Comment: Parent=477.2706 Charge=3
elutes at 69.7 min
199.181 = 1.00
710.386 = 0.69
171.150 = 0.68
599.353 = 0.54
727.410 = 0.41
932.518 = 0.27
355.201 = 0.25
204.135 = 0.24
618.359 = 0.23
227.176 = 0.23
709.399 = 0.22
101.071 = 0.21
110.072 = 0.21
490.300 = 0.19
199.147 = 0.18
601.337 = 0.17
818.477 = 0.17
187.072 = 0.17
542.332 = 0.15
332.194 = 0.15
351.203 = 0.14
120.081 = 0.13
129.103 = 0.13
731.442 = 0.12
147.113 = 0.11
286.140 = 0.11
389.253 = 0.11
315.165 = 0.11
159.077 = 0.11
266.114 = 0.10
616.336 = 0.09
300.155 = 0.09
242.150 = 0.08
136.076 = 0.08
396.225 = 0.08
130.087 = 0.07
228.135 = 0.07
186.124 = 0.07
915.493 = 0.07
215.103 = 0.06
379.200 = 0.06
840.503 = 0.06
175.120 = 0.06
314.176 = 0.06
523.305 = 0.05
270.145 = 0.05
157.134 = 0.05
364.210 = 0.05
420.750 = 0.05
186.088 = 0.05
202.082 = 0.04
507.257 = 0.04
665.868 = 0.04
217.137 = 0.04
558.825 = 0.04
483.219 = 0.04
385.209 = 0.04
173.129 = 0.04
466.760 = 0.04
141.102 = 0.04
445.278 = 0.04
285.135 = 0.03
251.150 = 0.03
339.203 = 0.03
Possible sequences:
1) VVDALNSIQTK[+57.0215]GK | 0.90
Formula: C61H108N18O21; Calculated monoisotopic mass: 1428.7936 Da; Error: -2.6 ppm; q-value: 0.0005; Measured neutral mass: 1428.790 Da
Interpreted peaks: {"imm. Q": 101.071, "y(1)-H2O": 129.103, "y(1)-NH3": 130.087, "y(1)": 147.113, "a(2)": 171.150, "y(2)-H2O": 186.124, "b(2)": 199.147, "y(2)": 204.135, "int VDA": 286.140, "int DAL": 300.155, "int LNS": 315.165, "b(4)": 385.209, "y(3)": 389.253, "y(8)++": 466.760, "y(4)": 490.300, "y(9)++": 523.305, "y(10)++": 558.825, "y(5)-NH3": 601.337, "y(11)++": 616.336, "y(5)": 618.359, "y(12)++": 665.868, "y(6)": 731.442, "y(7)": 818.477, "y(8)-NH3": 915.493, "y(8)": 932.518}

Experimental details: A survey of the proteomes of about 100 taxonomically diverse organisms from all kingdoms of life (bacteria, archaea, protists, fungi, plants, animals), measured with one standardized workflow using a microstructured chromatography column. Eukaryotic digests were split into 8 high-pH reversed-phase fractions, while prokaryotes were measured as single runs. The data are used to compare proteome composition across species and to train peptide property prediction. Sample details: organism: Gallus gallus; fraction: high-pH fraction 7. The protein sample was treated with trypsin for digestion. Peptides were fragmented with HCD and the spectra were recorded on Q Exactive.